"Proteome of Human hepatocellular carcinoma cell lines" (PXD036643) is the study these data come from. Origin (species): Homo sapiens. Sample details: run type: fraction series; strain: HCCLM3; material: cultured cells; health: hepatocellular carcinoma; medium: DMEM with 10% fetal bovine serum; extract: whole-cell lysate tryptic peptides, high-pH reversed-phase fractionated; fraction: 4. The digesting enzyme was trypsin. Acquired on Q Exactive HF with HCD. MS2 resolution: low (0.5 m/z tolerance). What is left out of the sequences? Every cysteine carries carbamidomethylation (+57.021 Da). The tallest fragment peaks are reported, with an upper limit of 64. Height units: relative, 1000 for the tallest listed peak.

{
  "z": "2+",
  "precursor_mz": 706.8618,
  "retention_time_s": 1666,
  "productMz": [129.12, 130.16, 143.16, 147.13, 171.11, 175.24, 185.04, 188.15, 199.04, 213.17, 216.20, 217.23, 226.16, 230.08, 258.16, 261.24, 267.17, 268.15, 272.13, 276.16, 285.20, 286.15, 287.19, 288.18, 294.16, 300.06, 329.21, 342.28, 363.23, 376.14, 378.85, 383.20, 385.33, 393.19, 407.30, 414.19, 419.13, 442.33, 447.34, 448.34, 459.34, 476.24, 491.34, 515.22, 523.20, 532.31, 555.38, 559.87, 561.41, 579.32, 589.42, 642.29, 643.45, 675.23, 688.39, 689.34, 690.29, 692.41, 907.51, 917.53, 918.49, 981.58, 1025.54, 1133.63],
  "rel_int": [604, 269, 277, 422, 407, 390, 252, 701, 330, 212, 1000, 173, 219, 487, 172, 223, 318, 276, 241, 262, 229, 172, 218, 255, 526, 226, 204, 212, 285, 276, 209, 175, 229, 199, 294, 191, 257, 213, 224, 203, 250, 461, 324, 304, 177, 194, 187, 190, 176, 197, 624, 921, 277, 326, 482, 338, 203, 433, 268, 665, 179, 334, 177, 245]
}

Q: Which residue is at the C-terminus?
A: Lysine [K].

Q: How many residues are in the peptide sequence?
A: The peptide has 12 residues.

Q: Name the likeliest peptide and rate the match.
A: NTSEPQHLLVM(+15.99)K (secure, 99%)

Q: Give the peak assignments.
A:
ion	m/z
b2	216.20
a2	188.15
y1-H2O	129.12
y2	294.16
y1	147.13
y8	981.58
b2-NH3	199.04
y8^2	491.34
y3-NH3	376.14
b8	907.51
y2-H2O	276.16
b3-H2O	285.20
y6^2	378.85
y3	393.19
b4-H2O	414.19